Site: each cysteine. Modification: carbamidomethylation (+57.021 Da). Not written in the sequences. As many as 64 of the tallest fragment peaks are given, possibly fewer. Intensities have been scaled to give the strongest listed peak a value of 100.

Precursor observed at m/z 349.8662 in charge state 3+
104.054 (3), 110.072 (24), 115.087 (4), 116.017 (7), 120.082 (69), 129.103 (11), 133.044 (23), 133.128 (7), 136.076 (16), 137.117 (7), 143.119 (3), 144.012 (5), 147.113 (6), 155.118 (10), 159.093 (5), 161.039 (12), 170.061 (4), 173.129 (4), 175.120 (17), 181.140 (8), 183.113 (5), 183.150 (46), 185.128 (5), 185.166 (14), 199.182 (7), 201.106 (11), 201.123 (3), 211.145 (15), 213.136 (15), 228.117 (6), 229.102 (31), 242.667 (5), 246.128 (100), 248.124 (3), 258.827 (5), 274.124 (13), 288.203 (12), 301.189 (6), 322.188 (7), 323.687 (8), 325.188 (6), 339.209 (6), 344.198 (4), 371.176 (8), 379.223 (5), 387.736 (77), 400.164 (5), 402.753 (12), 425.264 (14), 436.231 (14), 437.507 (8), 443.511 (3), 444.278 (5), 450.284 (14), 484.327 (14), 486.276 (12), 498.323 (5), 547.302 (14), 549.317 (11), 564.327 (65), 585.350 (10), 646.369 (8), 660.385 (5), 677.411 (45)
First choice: CLPLNFRK (confidence 99%)
Elemental formula: C47H78N14O11S
Monoisotopic mass: 1046.5695 Da
Mass error: +6.9 ppm
Explained intensity: 58%
Protein's organism: Homo sapiens
Precursor neutral mass: 1046.577 Da
Order not fixed by the main ion series: F6-R7
Interpreted peaks: y1 = 147.11, y3 = 450.28, y4 = 564.33, y5 = 677.41, y5 2+ = 339.21, y6 2+ = 387.74, y6 3+ = 258.83, y7 2+ = 444.28, b2 = 274.12, b3 = 371.18, y1-H2O = 129.10, y4-NH3 = 547.30, y5-NH3 = 660.39, y6-NH3 2+ = 379.22, a1 = 133.04, a2 = 246.13, int(LP-CO) = 183.15, int(LP) = 211.15, int(PLN) = 325.19, Imm-F = 120.08

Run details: Organism(s): Homo sapiens. The protease here was trypsin. Spectra were acquired by HCD fragmentation.